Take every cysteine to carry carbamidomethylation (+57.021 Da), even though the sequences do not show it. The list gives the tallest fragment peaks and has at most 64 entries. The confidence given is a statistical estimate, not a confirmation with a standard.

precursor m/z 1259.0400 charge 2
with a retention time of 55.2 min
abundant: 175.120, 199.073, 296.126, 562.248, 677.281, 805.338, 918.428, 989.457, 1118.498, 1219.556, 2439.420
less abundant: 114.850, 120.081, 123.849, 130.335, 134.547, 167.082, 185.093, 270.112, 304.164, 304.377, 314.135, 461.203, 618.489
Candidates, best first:
#1 DTAPSEFSNWYTEALQDEEER (confidence 0.90)
Modifications: none | Formula: C108H153N27O43 | Monoisotopic mass: 2516.0616 Da | Precursor mass error: +1.5 ppm | Intensity explained: 88% | Backbone bonds with an ion: 9 of 20 | Protein: Melanoma-associated antigen B10 (MAGEB10, Q96LZ2) | Species: Homo sapiens | Order taken from the database: D1-Y11
Peak identities:
120.08 → imm(F)
167.08 → internal-PS-18
175.12 → y1
185.09 → internal-PS
199.07 → b2-18
270.11 → b3-18
296.13 → internal-PSE-18
304.16 → y2
314.14 → internal-PSE
461.20 → internal-PSEF
562.25 → y4
677.28 → y5
805.34 → y6
918.43 → y7
989.46 → y8
1118.50 → y9
1219.56 → y10

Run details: Sample organism: Homo sapiens. The fragments were produced by HCD.